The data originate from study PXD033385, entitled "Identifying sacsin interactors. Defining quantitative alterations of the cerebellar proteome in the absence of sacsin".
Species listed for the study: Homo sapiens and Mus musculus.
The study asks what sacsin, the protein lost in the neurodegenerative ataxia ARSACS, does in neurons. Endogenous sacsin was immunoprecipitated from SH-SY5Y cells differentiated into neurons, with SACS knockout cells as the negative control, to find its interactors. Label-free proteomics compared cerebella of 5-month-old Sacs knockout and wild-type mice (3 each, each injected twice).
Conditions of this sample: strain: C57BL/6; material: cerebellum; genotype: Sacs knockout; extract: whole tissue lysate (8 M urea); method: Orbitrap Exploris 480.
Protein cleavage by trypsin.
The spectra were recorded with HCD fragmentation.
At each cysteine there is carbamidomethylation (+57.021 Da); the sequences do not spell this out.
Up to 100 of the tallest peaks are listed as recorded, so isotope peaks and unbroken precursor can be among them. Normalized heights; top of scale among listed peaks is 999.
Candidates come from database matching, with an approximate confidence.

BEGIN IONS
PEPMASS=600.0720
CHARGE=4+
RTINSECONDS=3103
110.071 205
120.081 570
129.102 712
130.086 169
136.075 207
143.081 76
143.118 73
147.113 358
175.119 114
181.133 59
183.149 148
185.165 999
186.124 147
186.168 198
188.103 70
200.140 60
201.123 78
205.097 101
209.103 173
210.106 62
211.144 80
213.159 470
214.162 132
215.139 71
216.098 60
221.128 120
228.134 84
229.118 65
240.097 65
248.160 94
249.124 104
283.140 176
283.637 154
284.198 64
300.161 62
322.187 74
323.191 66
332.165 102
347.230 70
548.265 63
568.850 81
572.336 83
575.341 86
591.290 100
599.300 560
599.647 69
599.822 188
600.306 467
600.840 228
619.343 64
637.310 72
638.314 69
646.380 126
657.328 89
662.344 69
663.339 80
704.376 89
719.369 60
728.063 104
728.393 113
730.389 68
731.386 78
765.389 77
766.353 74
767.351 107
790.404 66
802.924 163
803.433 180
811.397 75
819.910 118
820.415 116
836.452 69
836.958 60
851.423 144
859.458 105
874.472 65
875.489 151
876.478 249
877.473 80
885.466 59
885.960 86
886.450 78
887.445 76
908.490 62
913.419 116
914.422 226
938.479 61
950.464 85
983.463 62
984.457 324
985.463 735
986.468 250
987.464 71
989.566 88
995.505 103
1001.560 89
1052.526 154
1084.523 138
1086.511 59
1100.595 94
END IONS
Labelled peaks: y1+ 147.113; y2+ 248.160; y3+ 347.230; y5+ 575.341; y6+ 646.380; y9+ 1001.560; y11++ 619.343; y14++ 802.924; y15++ 859.458; y20+++ 728.063; b2+ 216.098; b15++ 819.910; y1-H2O+ 129.102; y1-NH3+ 130.086; b6-NH3++ 283.637; b7-NH3++ 332.165; b15-NH3++ 811.397; a2+ 188.103; internal-IAV 284.198; imm H 110.071; imm F 120.081; imm Y 136.075; y20+++ 13C 728.393; y14++ 13C 803.433; b15++ 13C 820.415
Ranking:
1. NTGRGPPLGFYHVQNIAVEVTK: 0.99
Chemical formula: C108H169N31O31
Mass error: -0.5 ppm
Explained intensity: 29%
Cleavages seen: 11 of 21
Observed mass: 2396.259 Da